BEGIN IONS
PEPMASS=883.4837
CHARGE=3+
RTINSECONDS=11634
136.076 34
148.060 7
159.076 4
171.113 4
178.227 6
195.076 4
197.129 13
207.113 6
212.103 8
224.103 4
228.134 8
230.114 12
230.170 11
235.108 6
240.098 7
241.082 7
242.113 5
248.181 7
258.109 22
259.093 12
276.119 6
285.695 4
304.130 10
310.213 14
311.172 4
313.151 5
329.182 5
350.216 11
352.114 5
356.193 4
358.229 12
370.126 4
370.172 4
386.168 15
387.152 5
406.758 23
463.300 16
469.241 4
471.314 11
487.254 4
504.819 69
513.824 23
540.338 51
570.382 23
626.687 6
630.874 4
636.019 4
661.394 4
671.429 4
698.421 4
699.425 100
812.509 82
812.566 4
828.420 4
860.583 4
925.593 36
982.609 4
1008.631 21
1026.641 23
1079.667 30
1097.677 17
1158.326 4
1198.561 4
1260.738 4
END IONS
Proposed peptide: (+229.16)-QIVEILTAYASAVGIGTTQVQQE
Estimated probability: 0.99
Modified residues: a TMT 6/10/11-plex tag on the N-terminus | Elemental formula: C114[13C]4H195N28[15N]O39 | Protein: MICOS complex subunit Mic60 (Immt, Q8CAQ8) | Neutral mass: 2647.429 Da | Residues whose order the peaks leave open: A10-Q21
Labelled peaks:
imm(Y)	136.076
y1	148.060
int(AS)	159.076
int(AV)	171.113
int(AY-CO)	207.113
int(TQ-H2O)	212.103
int(QV)	228.134
int(TQ)	230.114
cleaved tag	230.170
int(AY)	235.108
y2-H2O	258.109
y2-NH3	259.093
y2	276.119
int(TQV-H2O)	311.172
int(TQV)	329.182
int(QVQ)	356.193
b1	358.229
y3-H2O	386.168
y3-NH3	387.152
b2	471.314
b3	570.382
a4	671.429
b4	699.425
b5	812.509
b6	925.593
b7-H2O	1008.631
b7	1026.641
b8-H2O	1079.667
b8	1097.677
b9	1260.738

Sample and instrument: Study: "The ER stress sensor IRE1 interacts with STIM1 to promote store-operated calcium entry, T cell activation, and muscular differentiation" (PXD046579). The sample material stems from Mus musculus. The sample: strain: mouse embryonic fibroblasts; material: cells; medium: 25 mM glucose medium; extract: Fe-NTA phosphopeptide enrichment; mixed genotypes: IRE1 knockout and IRE1 knockout with IRE1-HA re-expression. Digestion: trypsin. Spectra were acquired by HCD fragmentation; the instrument was Orbitrap Fusion Lumos.